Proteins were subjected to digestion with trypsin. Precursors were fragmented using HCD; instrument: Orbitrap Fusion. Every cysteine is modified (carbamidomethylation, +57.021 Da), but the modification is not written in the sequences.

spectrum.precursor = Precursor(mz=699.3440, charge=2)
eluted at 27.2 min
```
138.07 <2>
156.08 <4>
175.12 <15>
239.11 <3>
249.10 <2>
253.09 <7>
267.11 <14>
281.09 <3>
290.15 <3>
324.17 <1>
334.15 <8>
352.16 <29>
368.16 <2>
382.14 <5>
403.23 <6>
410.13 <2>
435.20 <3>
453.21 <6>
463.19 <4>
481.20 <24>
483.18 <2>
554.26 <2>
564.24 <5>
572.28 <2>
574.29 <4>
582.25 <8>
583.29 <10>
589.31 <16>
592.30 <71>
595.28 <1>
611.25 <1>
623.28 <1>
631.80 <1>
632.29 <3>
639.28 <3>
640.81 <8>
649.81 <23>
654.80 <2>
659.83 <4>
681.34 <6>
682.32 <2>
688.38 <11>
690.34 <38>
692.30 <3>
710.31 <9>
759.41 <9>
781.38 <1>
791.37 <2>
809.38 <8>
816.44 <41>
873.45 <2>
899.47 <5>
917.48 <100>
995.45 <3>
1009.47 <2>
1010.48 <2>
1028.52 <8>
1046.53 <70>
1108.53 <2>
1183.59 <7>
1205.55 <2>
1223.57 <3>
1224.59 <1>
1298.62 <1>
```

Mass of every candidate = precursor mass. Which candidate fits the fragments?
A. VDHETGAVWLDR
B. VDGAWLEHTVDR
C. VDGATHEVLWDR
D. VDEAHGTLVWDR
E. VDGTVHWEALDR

A, that is, VDHETGAVWLDR.

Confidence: high, 99%
Annotated peaks:
175.12,y1
239.11,int HE-CO
249.10,int HE-H2O
253.09,int DH
267.11,int HE
290.15,y2
324.17,a3
334.15,b3-H2O
352.16,b3
368.16,int HET
382.14,int DHE
403.23,y3
453.21,a4
463.19,b4-H2O
481.20,b4
483.18,int DHET
554.26,a5
564.24,b5-H2O
572.28,y4-NH3
582.25,b5
583.29,y10-H2O^2
589.31,y4
592.30,y10^2
639.28,b6
640.81,y11-H2O^2
649.81,y11^2
688.38,y5
690.34,parent-H2O^2
692.30,b7-H2O
710.31,b7
759.41,y6
781.38,a8
791.37,b8-H2O
809.38,b8
816.44,y7
899.47,y8-H2O
917.48,y8
995.45,b9
1028.52,y9-H2O
1046.53,y9
1108.53,b10
1183.59,y10
1205.55,b11-H2O
1223.57,b11
1298.62,y11